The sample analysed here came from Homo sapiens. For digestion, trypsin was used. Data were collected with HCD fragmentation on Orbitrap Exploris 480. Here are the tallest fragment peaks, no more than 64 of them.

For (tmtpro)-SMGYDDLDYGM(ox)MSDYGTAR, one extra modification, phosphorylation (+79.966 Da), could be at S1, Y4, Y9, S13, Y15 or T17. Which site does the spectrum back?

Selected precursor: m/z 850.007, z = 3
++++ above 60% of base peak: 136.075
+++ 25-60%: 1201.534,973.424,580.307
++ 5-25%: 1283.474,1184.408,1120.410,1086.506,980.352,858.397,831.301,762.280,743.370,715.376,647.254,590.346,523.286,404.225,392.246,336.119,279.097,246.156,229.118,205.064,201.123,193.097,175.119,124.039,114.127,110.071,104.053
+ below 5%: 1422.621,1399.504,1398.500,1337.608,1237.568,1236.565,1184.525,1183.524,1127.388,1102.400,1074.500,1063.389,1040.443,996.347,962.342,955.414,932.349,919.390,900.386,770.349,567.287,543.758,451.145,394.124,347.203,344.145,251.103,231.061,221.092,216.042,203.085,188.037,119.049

site: Y15 | peptide: (tmtpro)-SMGYDDLDYGM(ox)MSDY(ph)GTAR. y5 at 647.254 and y6 at 762.280: consistent with Y15, not with S13. What is seen for y3 at 347.203 and y4 at 404.225 fits Y15 and does not fit T17. The modification must be on Y15, not on Y9, to fit y5 at 647.254, y6 at 762.280 and y8 at 980.352.

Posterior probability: 90%
Other candidates: (tmtpro)-SMGYDDLDYGMM(ox)SDY(ph)GTAR (5%)
Assigned peaks for the first candidate:
- Imm-M, 104.053
- Imm-Y, 136.075
- y1, 175.119
- internal GY-CO, 193.097
- internal DL-CO, 201.123
- internal GM(ox), 205.064
- Imm-Y(ph), 216.042
- internal GY, 221.092
- internal DL, 229.118
- internal DD, 231.061
- y2, 246.156
- internal YD-CO, 251.103
- internal YD, 279.097
- internal GYD, 336.119
- internal DDL, 344.145
- y3, 347.203
- b1, 392.246
- internal YDD, 394.124
- y4, 404.225
- internal GYDD, 451.145
- b2, 523.286
- b3, 580.307
- y5, 647.254
- a4, 715.376
- b4, 743.370
- y6, 762.280
- y7-H2O, 831.301
- b5, 858.397
- b6-H2O, 955.414
- y8-H2O, 962.342
- b6, 973.424
- y8, 980.352
- y9-CH4SO, 1063.389
- b7, 1086.506
- y10-CH4SO, 1120.410
- y9, 1127.388
- b8-H2O, 1183.524
- y10, 1184.408
- b8-H2O M+1, 1184.525
- b8, 1201.534
- y11-CH4SO, 1283.474
- y12-CH4SO, 1398.500
- y12-CH4SO M+1, 1399.504